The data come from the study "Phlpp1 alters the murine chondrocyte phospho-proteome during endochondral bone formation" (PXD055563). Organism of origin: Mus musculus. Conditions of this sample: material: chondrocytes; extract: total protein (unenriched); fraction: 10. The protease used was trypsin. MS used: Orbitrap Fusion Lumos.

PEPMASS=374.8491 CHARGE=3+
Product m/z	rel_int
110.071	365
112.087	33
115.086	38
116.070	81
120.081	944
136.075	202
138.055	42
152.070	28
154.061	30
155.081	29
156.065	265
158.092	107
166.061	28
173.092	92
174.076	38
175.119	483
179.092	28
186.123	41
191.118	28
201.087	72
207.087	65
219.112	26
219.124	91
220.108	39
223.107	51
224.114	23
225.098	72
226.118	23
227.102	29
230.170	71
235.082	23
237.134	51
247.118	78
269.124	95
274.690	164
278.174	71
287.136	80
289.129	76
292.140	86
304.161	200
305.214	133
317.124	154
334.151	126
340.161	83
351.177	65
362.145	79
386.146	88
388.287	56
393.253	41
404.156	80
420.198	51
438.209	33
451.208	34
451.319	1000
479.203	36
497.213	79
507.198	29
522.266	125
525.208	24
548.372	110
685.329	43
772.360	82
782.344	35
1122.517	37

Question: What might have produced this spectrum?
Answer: NVHSYFAER, very high

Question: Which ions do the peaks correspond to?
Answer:
  110.071 imm. H
  112.087 imm. R-NH3
  120.081 imm. F
  136.075 imm. Y
  158.092 y1-NH3
  173.092 int(AE-CO)
  175.119 y1
  186.123 a2
  191.118 int(FA-CO)
  201.087 int(AE)
  207.087 int(HS-H2O)
  219.112 int(FA)
  225.098 int(HS)
  237.134 int(VH)
  287.136 y2-NH3
  304.161 y2
  334.151 b3-NH3
  351.177 b3
  420.198 b4-H2O
  438.209 b4
  522.266 y4
  685.329 y5
  772.360 y6

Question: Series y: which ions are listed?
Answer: y1, y2, y4, y5 and y6.